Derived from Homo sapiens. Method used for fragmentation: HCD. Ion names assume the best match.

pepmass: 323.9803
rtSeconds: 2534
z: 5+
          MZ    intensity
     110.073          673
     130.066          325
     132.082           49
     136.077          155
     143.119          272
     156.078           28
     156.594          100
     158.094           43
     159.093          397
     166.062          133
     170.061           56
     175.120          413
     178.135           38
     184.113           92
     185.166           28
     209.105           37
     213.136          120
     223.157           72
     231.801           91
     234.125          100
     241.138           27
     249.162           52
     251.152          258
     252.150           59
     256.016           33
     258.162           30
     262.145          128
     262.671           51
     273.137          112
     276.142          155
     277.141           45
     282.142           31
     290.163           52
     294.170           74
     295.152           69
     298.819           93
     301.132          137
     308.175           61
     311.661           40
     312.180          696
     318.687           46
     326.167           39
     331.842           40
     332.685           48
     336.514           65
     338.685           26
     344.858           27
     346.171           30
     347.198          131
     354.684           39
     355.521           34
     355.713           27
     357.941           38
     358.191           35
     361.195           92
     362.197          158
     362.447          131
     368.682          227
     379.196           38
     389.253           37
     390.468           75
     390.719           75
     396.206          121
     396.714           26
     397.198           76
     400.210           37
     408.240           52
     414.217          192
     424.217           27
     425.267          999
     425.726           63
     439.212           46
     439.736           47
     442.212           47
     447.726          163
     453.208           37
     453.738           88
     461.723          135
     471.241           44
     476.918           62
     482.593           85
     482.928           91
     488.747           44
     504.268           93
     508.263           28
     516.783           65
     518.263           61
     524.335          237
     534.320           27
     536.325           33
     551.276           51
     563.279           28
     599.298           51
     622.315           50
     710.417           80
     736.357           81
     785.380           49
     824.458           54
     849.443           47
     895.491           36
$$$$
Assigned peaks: 175.120 = y(1); 312.180 = y(2); 156.594 = y(2) 2+; 425.267 = y(3); 213.136 = y(3) 2+; 524.335 = y(4); 262.671 = y(4) 2+; 710.417 = y(5); 355.713 = y(5) 2+; 824.458 = y(6); 895.491 = y(7); 516.783 = y(8) 2+; 344.858 = y(8) 3+; 482.593 = y(11) 3+; 308.175 = b(3); 471.241 = b(4); 361.195 = b(6) 2+; 396.714 = b(7) 2+; 453.738 = b(8) 2+; 158.094 = y(1)-NH3; 294.170 = y(2)-H2O; 295.152 = y(2)-NH3; 408.240 = y(3)-NH3; 347.198 = y(5)-NH3 2+; 439.736 = y(7)-NH3 2+; 508.263 = y(8)-NH3 2+; 290.163 = b(3)-H2O; 143.119 = a(2); 209.105 = int HA; 223.157 = int IH-CO; 251.152 = int IH; 273.137 = int HY-CO; 301.132 = int HY; 414.217 = int IHY; 551.276 = int HYLH; 110.073 = immonium H; 136.077 = immonium Y; 159.093 = immonium W; 482.928 = y(11) 3+ M+1
Peptide call: GIHYLHANWVLHR
Est. probability: 0.99
Could also be: none
Molecular formula: C76H110N24O16
Calculated mass: 1614.8532 Da
Error: +7.4 ppm
Matched intensity: 60%
Bonds covered: 11 of 12
Observed mass: 1614.865 Da